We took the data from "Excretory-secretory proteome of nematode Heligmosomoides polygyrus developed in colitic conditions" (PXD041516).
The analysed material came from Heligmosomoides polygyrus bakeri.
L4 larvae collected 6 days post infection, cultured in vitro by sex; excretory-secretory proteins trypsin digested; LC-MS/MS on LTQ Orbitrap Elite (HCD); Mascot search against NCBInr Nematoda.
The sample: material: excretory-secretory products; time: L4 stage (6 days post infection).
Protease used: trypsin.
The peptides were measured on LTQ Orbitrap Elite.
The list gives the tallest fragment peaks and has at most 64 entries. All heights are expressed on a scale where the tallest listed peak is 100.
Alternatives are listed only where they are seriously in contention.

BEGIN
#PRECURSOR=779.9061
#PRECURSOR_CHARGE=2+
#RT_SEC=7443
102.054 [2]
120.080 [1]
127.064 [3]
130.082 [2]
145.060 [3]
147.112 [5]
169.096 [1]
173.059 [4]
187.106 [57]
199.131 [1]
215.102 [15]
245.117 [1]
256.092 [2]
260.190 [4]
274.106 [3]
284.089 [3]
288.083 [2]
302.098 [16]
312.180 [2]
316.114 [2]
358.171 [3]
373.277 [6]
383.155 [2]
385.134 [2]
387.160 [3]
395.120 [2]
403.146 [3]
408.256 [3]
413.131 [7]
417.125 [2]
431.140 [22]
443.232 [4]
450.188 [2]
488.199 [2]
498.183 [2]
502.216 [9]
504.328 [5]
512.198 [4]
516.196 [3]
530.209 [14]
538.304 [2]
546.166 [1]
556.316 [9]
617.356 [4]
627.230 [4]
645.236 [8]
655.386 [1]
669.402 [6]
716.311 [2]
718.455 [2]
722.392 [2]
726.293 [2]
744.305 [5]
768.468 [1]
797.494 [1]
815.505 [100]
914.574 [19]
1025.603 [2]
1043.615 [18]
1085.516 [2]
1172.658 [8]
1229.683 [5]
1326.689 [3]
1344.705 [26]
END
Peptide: DVN(deam)GEEVPTLMLIK 0.99
Precursor error: +1.0 ppm
Cleavages seen: 10 of 13
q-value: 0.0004
From protein: Large ribosomal subunit protein uL10 (HPBE_LOCUS182, A0A183F257)
Residues: 490-503
Neutral mass: 1557.798 Da
Identified fragments: 102.054: E immonium | 147.112: y1 | 187.106: a2 | 215.102: b2 | 284.089: internal-N(deam)GE-H2O | 302.098: internal-N(deam)GE | 316.114: internal-GEE | 373.277: y3 | 408.256: y7(2+) | 431.140: internal-N(deam)GEE | 443.232: internal-PTLM | 488.199: a5 | 498.183: b5-H2O | 516.196: b5 | 556.316: internal-PTLML | 627.230: b6-H2O | 645.236: b6 | 669.402: internal-PTLMLI | 716.311: a7 | 718.455: y6 | 722.392: y13(2+) | 726.293: b7-H2O | 744.305: b7 | 797.494: y7-H2O | 815.505: y7 | 914.574: y8 | 1025.603: y9-H2O | 1043.615: y9 | 1172.658: y10 | 1229.683: y11 | 1326.689: y12-H2O | 1344.705: y12